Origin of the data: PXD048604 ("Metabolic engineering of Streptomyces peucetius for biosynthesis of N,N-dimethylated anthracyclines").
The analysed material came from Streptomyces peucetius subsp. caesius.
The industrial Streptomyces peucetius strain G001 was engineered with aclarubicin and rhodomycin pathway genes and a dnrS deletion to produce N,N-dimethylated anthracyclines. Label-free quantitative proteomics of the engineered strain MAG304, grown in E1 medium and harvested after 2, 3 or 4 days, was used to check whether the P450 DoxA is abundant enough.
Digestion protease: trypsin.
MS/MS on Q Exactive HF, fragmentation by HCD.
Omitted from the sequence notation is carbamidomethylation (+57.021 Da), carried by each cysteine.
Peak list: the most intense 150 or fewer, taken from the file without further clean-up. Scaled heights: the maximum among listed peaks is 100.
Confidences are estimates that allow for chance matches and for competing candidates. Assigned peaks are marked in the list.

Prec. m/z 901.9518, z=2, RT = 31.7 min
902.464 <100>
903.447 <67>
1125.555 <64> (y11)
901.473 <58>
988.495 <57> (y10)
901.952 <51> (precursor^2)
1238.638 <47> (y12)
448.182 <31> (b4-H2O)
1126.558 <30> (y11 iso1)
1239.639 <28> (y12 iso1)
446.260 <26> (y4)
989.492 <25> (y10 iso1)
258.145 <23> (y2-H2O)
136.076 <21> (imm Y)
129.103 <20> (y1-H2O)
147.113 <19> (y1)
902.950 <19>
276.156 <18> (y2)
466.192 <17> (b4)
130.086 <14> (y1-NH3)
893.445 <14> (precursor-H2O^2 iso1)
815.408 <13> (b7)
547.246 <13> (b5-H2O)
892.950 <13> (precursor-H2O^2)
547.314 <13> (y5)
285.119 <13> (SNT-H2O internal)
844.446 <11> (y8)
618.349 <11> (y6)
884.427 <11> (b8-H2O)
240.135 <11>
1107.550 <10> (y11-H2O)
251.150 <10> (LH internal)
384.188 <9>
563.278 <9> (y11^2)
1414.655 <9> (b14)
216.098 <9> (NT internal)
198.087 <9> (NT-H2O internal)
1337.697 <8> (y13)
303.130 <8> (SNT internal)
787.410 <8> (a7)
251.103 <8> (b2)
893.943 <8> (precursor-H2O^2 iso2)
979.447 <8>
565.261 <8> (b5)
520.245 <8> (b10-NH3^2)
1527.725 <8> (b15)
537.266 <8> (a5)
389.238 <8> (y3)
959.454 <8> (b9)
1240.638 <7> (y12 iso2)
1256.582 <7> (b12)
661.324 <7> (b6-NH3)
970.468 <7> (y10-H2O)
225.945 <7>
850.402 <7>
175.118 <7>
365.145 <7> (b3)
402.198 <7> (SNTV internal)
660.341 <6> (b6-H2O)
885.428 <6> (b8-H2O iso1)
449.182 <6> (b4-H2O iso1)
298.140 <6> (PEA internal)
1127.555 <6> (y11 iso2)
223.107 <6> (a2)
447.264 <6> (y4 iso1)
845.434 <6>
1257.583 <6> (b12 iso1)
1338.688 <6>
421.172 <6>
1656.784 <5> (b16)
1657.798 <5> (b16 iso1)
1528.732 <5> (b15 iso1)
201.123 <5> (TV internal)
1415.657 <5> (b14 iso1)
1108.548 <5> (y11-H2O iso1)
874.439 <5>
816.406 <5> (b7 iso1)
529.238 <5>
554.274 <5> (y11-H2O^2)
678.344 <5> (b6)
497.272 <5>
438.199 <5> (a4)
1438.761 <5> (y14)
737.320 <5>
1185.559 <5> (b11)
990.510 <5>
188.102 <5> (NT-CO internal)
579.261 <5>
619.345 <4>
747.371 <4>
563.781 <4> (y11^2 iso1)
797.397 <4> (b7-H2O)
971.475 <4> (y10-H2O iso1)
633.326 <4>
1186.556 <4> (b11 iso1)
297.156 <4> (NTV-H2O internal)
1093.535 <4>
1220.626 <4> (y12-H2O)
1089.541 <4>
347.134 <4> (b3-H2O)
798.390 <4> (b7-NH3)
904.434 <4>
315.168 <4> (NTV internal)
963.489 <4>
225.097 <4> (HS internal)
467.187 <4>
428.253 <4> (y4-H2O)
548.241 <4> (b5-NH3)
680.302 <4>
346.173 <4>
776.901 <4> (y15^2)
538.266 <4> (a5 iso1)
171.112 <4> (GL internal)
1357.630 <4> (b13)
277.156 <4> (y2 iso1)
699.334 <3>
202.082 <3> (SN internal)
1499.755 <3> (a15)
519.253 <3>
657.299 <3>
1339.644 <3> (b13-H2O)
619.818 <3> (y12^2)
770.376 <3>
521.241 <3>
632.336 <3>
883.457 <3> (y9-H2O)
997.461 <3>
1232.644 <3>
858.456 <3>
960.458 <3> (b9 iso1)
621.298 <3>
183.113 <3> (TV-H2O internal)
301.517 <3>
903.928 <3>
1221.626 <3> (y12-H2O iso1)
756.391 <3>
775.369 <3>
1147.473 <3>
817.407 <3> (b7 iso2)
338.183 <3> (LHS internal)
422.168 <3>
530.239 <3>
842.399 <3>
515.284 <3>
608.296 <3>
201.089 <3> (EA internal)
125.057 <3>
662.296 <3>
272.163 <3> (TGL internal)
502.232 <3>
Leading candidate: YSNTVLHSGPEATGLEK
Reliability: 0.99
Mods: none
Molecular formula: C78H123N21O28
Monoisotopic mass: 1801.8846 Da
Precursor mass error: +2.4 ppm
Matched intensity: 69%
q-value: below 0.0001